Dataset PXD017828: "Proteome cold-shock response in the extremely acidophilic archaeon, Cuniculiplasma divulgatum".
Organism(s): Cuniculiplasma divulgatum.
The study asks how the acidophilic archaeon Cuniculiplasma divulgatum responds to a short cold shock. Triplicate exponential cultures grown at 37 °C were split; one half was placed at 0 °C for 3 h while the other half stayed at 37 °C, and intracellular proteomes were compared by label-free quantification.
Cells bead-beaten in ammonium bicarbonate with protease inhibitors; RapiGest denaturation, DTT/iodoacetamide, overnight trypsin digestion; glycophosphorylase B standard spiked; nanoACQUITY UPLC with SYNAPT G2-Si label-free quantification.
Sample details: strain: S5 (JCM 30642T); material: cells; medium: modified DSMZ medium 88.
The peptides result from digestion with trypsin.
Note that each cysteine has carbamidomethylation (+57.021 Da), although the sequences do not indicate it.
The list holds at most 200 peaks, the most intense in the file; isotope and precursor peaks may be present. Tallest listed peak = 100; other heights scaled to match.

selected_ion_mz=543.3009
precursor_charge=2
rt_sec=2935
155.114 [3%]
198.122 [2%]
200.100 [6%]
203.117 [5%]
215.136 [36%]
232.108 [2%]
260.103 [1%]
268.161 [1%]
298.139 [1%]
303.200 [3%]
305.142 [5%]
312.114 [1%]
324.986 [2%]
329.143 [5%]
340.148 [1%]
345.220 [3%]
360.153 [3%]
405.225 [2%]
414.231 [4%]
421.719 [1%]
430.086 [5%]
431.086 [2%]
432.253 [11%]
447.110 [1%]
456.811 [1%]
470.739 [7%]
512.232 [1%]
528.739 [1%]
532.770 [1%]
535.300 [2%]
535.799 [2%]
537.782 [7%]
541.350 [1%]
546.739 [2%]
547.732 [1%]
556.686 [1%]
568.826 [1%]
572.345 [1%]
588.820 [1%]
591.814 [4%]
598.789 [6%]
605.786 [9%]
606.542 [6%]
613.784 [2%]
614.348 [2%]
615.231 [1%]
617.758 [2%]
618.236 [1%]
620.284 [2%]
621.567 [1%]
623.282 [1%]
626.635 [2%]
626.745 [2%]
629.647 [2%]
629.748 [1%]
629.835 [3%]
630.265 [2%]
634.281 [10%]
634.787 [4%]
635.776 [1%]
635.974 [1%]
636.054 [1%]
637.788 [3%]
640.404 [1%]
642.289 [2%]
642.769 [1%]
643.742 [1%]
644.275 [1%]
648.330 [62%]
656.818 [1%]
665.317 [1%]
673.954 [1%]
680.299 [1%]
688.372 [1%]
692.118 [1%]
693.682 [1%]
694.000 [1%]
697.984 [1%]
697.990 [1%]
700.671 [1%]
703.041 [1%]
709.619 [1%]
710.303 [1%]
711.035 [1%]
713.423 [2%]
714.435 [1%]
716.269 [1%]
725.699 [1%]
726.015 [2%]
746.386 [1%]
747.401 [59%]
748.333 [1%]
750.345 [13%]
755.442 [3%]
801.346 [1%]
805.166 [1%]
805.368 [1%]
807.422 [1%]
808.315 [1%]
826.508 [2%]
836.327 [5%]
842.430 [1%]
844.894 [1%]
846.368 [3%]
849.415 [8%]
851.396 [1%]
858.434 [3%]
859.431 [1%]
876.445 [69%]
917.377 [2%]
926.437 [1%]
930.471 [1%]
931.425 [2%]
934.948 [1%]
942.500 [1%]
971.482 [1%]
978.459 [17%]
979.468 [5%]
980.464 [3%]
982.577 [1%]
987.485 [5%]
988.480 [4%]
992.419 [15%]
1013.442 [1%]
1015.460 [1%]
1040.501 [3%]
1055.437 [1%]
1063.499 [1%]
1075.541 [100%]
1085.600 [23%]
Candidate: QMIVQEIPK [fairly confident]
Formula: C48H84N12O14S | Precursor mass error: -7.2 ppm | Matched intensity: 5% | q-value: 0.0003 | Species: Cuniculiplasma divulgatum
Fragment matches: {"232.108": "a2", "260.103": "b2", "614.348": "y5", "713.423": "y6", "826.508": "y7", "842.430": "b7", "1085.600": "parent"}